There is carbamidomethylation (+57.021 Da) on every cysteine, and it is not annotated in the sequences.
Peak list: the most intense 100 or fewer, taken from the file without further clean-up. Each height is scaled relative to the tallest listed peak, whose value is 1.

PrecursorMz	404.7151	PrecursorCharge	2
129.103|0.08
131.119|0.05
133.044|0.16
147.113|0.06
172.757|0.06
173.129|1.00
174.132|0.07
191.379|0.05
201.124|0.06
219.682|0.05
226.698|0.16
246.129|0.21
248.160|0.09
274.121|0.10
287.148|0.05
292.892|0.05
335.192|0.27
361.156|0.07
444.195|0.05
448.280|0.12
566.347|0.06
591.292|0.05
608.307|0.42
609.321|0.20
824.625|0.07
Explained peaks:
- y1-H2O, 129.103
- immonium C(cam), 133.044
- y1, 147.113
- a2, 173.129
- a2 M+1, 174.132
- b2, 201.124
- internal LC-CO, 246.129
- y2, 248.160
- internal LC, 274.121
- y3, 335.192
- b3, 361.156
- y4, 448.280
- y5-NH3, 591.292
- y5, 608.307
Peptide call: SLCISTK, confident, 99%
Molecular formula: C33H61N9O12S
Matched intensity: 77%
From protein: Poly [ADP-ribose] polymerase 1 (PARP1, P09874)
Residues: 427-433
Protein's organism: Homo sapiens
Measured neutral mass: 807.416 Da
Stretches of unproven order: S1-L2

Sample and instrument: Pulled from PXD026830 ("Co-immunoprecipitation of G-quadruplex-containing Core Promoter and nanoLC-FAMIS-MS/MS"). The biological material was derived from Homo sapiens. Conditions of this sample: strain: HEK293T; material: nuclear extract; extract: pull-down with biotinylated G4-containing core promoter DNA; treatment: TMPyP4; dose: 20 µM. Protease for the digest: trypsin. The fragmentation method was HCD, and the measurements were made on Orbitrap Exploris 480.